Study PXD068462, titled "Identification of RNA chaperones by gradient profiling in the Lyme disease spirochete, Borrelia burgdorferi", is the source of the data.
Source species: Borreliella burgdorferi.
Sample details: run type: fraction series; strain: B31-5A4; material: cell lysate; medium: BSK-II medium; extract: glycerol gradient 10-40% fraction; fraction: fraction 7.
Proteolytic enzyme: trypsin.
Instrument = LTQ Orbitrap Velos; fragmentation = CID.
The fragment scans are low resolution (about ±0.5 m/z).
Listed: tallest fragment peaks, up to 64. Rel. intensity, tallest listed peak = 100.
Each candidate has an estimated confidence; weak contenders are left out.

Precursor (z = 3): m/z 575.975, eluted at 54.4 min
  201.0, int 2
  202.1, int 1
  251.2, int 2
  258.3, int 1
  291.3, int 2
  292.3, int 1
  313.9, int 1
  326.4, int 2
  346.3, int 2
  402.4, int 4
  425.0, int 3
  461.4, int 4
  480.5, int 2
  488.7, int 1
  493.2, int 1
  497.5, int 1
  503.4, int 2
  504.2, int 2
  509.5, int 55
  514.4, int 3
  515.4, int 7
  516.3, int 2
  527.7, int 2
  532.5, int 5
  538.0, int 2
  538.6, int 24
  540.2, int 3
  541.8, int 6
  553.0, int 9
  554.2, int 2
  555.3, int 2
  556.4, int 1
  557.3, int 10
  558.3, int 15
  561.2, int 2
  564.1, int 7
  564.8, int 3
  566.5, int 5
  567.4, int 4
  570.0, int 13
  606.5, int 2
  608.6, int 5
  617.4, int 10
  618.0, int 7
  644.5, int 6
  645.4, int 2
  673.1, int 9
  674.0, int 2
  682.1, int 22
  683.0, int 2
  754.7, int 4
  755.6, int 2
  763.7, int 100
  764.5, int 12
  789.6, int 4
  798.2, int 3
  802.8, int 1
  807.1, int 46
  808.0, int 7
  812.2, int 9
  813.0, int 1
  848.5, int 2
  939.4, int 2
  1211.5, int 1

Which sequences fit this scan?
LSYEEKQGFEIVKR
Match probability: 99%
Not ruled out: none

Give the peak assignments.
y3 (402.4) | y4 (515.4) | y5 (644.5) | y7 (848.5) | y7++ (425.0) | y8+++ (326.4) | y9++ (553.0) | y10++ (617.4) | y11++ (682.1) | y12++ (763.7) | y12+++ (509.5) | y13++ (807.1) | y13+++ (538.6) | b9++ (541.8) | b10++ (606.5) | y11-H2O++ (673.1) | prec-H2O+++ (570.0) | y4 isotope (516.3) | y5 isotope (645.4)

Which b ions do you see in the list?
b9 and b10.

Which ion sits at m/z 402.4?
m/z 402.4, ion y3, the last 3 residues (VKR), charge 1+.